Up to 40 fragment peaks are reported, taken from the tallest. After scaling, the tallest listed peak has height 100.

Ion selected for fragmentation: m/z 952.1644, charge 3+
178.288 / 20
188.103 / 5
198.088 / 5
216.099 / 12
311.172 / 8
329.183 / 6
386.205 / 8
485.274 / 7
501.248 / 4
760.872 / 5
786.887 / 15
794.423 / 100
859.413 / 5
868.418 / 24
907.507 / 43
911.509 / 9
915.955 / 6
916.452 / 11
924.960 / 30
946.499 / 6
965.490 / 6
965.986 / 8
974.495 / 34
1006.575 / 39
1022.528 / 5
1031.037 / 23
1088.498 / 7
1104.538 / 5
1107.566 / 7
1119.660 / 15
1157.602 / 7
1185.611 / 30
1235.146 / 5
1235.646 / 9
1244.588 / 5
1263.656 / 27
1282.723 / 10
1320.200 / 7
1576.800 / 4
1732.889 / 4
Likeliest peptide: NTIGVGVNRPGC[Carbamidomethyl]FAEYLVIPAFNAFK
Confidence in the match: high
Lower-ranked matches: none close
Elemental formula: C132H200N34O35S | Precursor neutral mass: 2853.471 Da
Ions assigned: a2 = 188.103, b2-H2O = 198.088, b2 = 216.099, b3-H2O = 311.172, b3 = 329.183, b4 = 386.205, b5 = 485.274, internal PAFNA = 501.248, b15++ = 786.887, y7 = 794.423, b16-H2O++ = 859.413, b16++ = 868.418, y8 = 907.507, b9 = 911.509, b17-H2O++ = 915.955, b17-NH3++ = 916.452, b17++ = 924.960, b18-H2O++ = 965.490, b18-NH3++ = 965.986, b18++ = 974.495, y9 = 1006.575, b19-NH3++ = 1022.528, b19++ = 1031.037, y19++ = 1107.566, y10 = 1119.660, y21++ = 1185.611, y22++ = 1235.146, y22++ isotope = 1235.646, y23++ = 1263.656, y11 = 1282.723, y24++ = 1320.200

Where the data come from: The biological source of the sample is Escherichia coli. The protein sample was treated with trypsin for digestion. Mass spectrometer: Orbitrap Fusion Lumos. Fragmentation method: HCD.